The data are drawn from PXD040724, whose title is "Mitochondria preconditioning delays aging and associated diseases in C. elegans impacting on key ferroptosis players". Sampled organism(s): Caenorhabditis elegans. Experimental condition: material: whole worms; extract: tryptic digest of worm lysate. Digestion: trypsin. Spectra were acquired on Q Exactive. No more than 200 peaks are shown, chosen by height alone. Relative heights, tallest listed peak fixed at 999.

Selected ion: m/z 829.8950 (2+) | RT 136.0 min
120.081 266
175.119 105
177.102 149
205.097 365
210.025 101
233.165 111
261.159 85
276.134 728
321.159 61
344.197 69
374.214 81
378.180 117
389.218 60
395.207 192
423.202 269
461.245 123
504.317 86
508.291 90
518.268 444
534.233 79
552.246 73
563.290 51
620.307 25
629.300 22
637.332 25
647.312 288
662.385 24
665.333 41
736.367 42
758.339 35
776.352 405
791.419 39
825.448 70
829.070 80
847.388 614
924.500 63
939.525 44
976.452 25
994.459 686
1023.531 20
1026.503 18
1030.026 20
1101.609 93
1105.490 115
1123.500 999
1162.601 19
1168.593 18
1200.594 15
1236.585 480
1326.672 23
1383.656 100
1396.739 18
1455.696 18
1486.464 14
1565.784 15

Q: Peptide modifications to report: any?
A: None to report.

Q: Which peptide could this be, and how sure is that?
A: {"GFAFIEFAEEGSAQR": 0.99}

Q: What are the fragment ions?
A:
120.081	immonium F
175.119	y1
177.102	a2
205.097	b2
233.165	FI-CO internal
261.159	FI internal
276.134	b3
374.214	y3
395.207	a4
423.202	b4
461.245	y4
518.268	y5
629.300	y6-H2O
637.332	a6
647.312	y6
665.333	b6
758.339	y7-H2O
776.352	y7
847.388	y8
976.452	y9-H2O
994.459	y9
1105.490	y10-H2O
1123.500	y10
1236.585	y11
1383.656	y12